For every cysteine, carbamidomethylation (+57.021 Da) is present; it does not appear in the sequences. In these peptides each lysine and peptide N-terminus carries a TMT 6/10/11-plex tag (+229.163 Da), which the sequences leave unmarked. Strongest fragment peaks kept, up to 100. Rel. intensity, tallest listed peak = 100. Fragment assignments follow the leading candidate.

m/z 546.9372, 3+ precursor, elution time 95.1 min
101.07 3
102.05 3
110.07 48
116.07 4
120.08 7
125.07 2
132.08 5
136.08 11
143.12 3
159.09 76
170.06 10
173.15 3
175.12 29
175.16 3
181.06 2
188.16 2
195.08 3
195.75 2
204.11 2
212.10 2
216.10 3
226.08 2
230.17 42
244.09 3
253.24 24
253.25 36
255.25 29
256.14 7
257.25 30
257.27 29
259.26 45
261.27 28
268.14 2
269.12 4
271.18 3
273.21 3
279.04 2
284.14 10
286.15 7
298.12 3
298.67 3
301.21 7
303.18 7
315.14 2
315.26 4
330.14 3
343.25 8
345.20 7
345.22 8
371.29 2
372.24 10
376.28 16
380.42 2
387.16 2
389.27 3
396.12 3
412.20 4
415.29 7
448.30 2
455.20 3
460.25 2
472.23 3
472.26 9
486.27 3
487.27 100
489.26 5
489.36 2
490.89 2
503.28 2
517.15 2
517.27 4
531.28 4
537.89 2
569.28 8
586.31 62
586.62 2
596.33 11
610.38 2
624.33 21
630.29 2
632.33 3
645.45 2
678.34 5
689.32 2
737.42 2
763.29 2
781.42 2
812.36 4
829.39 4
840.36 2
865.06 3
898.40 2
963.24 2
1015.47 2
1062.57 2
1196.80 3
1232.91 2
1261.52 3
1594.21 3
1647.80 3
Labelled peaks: 101.07 = Imm-Q, 110.07 = Imm-H, 159.09 = Imm-W, 175.12 = y1, 216.10 = internal QD-CO, 230.17 = whole tag, 244.09 = internal QD, 256.14 = internal PW-CO, 273.21 = a1, 284.14 = internal PW, 286.15 = y2-NH3, 301.21 = b1, 303.18 = y2, 315.14 = internal WQ, 372.24 = b2, 412.20 = internal PWQ, 472.23 = y3-NH3, 487.27 = b3, 489.26 = y3, 569.28 = y4-NH3, 586.31 = y4, 596.33 = a4, 624.33 = b4, 812.36 = y6-NH3, 829.39 = y6, 1015.47 = y7
Candidate peptides:
* AADHWQDPWQR 99%
Chemical formula: C71[13C]4H104N21[15N]O20
Mass error: -0.2 ppm
Intensity explained: 52%
Bonds covered: 9 of 10
Protein match: Nuclear protein NHN1 (MGAL_10B076583, A0A8B6GVJ0)
Residues: 952-962
Neutral mass: 1637.790 Da
Order not fixed by the main ion series: Q6-D7

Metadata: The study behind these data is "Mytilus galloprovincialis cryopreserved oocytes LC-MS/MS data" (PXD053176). Taxon: Mytilus galloprovincialis. Conditions of this sample: material: oocytes; multiplexed conditions: seawater control, DMSO 1.5 M, ethylene glycol 1.5 M, each cryoprotectant with flash freezing or monitored slow freezing; fraction: 4. Protease for the digest: trypsin. The instrument used was LTQ Orbitrap Elite.